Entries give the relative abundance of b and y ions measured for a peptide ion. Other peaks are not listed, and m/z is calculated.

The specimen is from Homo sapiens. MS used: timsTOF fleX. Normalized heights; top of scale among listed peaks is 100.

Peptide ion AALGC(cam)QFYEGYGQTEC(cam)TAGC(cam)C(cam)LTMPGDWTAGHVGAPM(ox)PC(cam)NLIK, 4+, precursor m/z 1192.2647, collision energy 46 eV
    1135.03:100 y21++
    1018.99:46 y19++
    1084.51:43 y20++
    1040.45:26 b9
    1059.53:26 y9
    911.41:23 b8
    1097.47:10 b10

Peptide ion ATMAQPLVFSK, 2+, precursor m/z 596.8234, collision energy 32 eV
    1020.55:100 y9
    959.50:37 b9
    1046.53:32 b10
    889.51:28 y8
    818.48:18 y7

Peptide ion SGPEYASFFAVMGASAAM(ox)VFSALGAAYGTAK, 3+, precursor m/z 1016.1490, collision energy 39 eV
    986.43:100 b9
    851.46:91 y9
    839.36:21 b8
    1009.53:18 y11

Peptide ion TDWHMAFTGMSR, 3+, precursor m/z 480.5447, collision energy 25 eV
    524.22:100 b9++
    1047.44:40 b9
    1037.47:38 y9
    889.37:22 b7
    900.41:12 y8

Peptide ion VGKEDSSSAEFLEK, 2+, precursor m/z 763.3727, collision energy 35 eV
    990.44:100 b10
    1250.59:96 b12
    997.48:63 y9
    1137.51:58 b11
    910.45:40 y8
    1112.51:16 y10

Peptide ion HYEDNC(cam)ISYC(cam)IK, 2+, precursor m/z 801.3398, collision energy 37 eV
    430.17:100 b3
    1019.39:68 b8
    943.44:65 y7
    932.36:63 b7
    1057.48:21 y8

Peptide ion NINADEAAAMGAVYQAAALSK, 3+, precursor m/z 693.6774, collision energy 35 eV
    950.53:100 y9
    1021.57:91 y10
    1078.59:70 y11
    870.40:54 b9
    851.46:34 y8
    1058.46:33 b11
    728.32:32 b7
    799.36:17 b8
    1001.44:17 b10
    1209.63:13 y12

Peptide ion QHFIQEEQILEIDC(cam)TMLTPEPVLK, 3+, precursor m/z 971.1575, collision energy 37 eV
    1115.53:100 b18++
    1128.63:69 y10
    1065.05:60 y18++
    1008.46:49 b16++
    1027.59:47 y9
    1065.01:47 b17++

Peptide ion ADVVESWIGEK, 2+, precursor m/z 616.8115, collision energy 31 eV
    1046.55:100 y9
    947.48:86 y8
    848.41:79 y7
    787.36:76 b7
    900.45:53 b8

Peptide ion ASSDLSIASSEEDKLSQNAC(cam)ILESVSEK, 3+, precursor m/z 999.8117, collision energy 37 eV
    1047.47:100 b20++
    1040.00:73 y18++
    931.93:61 b18++
    1083.52:61 y19++
    967.45:59 b19++
    1249.61:54 y11
    904.50:49 y8
    975.48:49 y17++
    1104.01:34 b21++
    1135.57:16 y10
    1064.53:13 y9